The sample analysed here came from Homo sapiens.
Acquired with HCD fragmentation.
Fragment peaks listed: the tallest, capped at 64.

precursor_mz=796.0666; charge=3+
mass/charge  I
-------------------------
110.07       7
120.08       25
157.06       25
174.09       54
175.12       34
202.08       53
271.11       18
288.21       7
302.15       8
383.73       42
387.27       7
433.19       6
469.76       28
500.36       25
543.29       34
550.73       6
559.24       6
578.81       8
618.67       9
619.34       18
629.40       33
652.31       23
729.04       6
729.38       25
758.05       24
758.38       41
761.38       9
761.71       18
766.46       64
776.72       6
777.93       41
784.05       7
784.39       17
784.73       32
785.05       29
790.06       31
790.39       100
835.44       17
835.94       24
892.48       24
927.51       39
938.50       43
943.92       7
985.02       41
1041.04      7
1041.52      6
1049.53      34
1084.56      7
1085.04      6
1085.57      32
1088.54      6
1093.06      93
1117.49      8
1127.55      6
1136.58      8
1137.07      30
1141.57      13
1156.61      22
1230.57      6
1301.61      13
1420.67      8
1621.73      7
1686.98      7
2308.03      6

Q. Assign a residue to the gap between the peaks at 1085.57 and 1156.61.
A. Subtraction gives 71.04, which matches the residue mass of alanine (A) (71.04).

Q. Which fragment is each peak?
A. immonium H (110.07); immonium F (120.08); a2 (174.09); y1 (175.12); b2 (202.08); b3-H2O (271.11); y2 (288.21); y6^2 (383.73); y3 (387.27); y8^2 (469.76); y4 (500.36); y9^2 (543.29); b10-NH3^2 (550.73); b10^2 (559.24); y10^2 (578.81); y5 (629.40); y19^3 (729.04); y20^3 (758.05); y20^3 isotope (758.38); y6 (766.46); y13^2 (777.93); precursor-H2O^3 (790.06); precursor-NH3^3 (790.39); y14^2 (835.44); y14^2 isotope (835.94); y16^2 (927.51); y8 (938.50); b17^2 (943.92); y17^2 (985.02); y18-NH3^2 (1041.04); y18^2 (1049.53); y19-NH3^2 (1084.56); y9 (1085.57); y19^2 (1093.06); b10 (1117.49); y20-H2O^2 (1127.55); y20^2 (1136.58); y10 (1156.61); b11 (1230.57); b12 (1301.61)

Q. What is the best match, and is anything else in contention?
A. NSSEDALDRELAFGDHELVIR, secure, 99%